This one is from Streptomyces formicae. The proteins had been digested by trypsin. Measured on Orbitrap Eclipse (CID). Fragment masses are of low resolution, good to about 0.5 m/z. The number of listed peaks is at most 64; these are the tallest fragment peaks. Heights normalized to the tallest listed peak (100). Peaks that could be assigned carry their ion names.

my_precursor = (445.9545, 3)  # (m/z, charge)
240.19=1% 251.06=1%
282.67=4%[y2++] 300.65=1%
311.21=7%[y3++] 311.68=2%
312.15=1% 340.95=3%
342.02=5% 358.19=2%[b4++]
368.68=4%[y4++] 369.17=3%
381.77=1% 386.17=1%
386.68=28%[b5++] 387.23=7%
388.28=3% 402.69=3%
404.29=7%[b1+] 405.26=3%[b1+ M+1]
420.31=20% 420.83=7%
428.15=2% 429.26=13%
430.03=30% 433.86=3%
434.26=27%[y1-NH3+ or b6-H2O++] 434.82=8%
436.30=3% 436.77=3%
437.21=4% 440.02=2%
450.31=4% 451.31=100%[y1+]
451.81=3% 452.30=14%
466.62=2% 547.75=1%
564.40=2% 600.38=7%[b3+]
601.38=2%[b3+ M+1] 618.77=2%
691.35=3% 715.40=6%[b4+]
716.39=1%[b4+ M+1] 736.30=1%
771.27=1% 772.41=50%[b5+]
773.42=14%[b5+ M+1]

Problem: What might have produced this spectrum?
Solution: (+304.21)-VPVDGLK(+304.21) (99%)

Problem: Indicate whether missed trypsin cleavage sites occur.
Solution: None were missed.

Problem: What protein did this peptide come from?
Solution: Acetylornithine deacetylase/Succinyl-diaminopimelate desuccinylase-related deacylase (KY5_1509c, A0A291Q4V6), residues 422 to 428; the same sequence is also encoded elsewhere (other genes: 1).

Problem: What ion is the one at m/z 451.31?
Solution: The peak at m/z 451.31 belongs to y1+, i.e. the last residue (K), charge 1+.